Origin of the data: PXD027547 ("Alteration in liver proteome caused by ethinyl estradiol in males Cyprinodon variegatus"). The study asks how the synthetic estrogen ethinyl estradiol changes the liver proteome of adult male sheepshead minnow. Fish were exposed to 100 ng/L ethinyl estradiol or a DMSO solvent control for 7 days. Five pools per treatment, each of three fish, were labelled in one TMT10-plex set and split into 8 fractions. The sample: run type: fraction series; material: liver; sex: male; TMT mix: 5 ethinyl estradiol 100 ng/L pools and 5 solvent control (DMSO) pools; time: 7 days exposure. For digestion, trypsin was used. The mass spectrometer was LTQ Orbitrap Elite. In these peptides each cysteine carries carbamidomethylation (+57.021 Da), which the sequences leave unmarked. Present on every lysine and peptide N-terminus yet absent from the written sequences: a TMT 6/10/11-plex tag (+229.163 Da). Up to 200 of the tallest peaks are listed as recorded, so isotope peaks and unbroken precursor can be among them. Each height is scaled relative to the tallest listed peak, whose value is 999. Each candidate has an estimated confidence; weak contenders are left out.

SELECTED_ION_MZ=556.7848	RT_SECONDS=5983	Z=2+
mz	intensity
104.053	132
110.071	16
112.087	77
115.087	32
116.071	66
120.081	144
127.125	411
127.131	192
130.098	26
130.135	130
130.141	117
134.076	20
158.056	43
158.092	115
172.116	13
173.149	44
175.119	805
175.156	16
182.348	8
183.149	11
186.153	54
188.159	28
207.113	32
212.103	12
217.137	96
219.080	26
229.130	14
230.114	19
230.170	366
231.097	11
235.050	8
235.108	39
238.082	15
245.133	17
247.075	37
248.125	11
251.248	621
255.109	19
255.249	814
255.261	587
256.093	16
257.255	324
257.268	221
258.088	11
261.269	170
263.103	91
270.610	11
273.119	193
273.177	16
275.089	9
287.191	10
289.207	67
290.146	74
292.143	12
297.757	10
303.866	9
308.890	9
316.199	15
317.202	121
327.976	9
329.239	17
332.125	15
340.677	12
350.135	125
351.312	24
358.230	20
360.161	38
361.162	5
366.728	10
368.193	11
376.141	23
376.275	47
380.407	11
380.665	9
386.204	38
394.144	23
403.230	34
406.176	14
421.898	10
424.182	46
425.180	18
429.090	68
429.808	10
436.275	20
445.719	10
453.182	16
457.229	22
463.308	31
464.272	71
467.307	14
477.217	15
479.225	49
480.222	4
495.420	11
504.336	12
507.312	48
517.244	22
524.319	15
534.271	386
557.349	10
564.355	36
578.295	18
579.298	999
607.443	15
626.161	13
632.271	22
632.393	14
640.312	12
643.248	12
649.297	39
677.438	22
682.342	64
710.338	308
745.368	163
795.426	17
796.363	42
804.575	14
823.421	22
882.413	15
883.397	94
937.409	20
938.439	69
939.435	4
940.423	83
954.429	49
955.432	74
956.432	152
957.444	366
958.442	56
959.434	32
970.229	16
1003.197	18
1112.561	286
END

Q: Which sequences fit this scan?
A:
1. SFDMIDR - 99%

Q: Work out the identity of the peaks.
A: 104.053: imm M | 112.087: imm R-NH3 | 120.081: imm F | 127.125: reporter | 127.131: reporter | 130.135: reporter | 130.141: reporter | 158.092: y1-NH3 | 175.119: y1 | 230.170: intact tag | 273.119: y2-NH3 | 289.207: a1 | 290.146: y2 | 317.202: b1 | 360.161: DMI internal | 361.162: DMI internal iso1 | 386.204: y3-NH3 | 394.144: FDM internal | 403.230: y3 | 436.275: a2 | 464.272: b2 | 517.244: y4-NH3 | 534.271: y4 | 579.298: b3 | 632.271: y5-NH3 | 649.297: y5 | 682.342: a4 | 710.338: b4 | 795.426: a5 | 796.363: y6 | 823.421: b5 | 1112.561: prec

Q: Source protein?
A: Probable serine carboxypeptidase CPVL (A0A3Q2E5B4), residues 465 to 471.

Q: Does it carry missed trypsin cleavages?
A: None.

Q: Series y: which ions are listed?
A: y1, y2, y3, y4, y5 and y6.